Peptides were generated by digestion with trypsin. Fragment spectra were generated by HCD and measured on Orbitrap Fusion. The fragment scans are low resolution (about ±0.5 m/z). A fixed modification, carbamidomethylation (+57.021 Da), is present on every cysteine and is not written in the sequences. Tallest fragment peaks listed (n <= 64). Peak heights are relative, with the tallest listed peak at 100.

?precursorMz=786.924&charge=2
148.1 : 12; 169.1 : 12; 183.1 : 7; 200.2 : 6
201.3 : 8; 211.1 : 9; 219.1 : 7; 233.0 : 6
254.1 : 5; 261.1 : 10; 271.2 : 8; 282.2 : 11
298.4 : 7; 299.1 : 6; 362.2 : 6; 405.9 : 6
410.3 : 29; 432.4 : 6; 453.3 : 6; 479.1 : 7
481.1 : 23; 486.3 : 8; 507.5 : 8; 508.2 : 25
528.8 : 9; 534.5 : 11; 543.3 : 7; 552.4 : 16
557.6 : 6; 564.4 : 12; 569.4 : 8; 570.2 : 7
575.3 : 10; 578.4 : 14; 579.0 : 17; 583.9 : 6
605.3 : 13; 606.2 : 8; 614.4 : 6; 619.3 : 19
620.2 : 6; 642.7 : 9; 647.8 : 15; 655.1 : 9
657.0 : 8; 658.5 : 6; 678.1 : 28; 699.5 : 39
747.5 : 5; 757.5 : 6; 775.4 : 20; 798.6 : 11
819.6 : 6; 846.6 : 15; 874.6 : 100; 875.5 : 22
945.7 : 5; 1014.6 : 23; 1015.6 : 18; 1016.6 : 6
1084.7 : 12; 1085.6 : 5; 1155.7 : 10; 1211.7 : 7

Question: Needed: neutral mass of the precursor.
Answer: 1571.833 Da, which is the difference m/z − 1.00728 multiplied by 2.

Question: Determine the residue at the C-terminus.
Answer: Glutamate, symbol E.

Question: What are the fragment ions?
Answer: y1 +E = 148.1, y2 +A = 219.1, y7 = 699.5, y8 +V = 798.6, b5 = 575.3, b7 +TV = 775.4, b8 +V = 874.6, b9^2 +P = 486.3, b10 +L = 1084.7, b11 +A = 1155.7, b13^2 +QA = 678.1, y2-H2O = 201.3, b6-H2O = 658.5, b7-H2O = 757.5, a7 = 747.5, a8 = 846.6, b8 13C = 875.5, b10 13C = 1085.6

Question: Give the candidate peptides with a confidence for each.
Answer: GRDFVTVVPLAQAAE
Conf.: 99%

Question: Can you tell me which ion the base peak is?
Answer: The peak at m/z 874.6 comes from b8, that is, the first 8 residues (GRDFVTVV), charge 1+.

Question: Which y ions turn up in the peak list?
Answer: y1, y2, y7 and y8.